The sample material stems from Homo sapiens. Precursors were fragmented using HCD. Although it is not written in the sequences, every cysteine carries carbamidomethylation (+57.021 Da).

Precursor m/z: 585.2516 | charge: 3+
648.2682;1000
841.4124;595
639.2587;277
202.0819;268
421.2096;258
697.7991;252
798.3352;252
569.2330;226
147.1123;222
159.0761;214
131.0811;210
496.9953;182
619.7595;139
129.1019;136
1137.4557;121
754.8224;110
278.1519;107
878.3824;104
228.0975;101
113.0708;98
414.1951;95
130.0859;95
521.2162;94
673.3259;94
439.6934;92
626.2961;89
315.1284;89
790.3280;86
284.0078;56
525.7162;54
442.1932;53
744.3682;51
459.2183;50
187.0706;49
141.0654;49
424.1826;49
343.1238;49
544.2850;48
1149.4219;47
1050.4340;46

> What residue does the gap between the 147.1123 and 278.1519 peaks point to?
Observed 131.0396, residue mass 131.0405, matched to methionine (M).

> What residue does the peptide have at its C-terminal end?
Lysine [K].

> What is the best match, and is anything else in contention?
GTSNVGTSGDHDNSFMK [99%]

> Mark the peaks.
129.1019 y1-H2O
130.0859 y1-NH3
131.0811 a2
141.0654 b2-H2O
147.1123 y1
159.0761 b2
202.0819 SN internal
228.0975 b3-H2O
278.1519 y2
343.1238 b4-NH3
439.6934 y7^2
442.1932 b5-NH3
459.2183 b5
525.7162 y9^2
569.2330 y10^2
619.7595 y11^2
626.2961 y5
639.2587 y12-H2O^2
648.2682 y12^2
697.7991 y13^2
754.8224 y14^2
798.3352 y15^2
878.3824 y7
1050.4340 y9
1137.4557 y10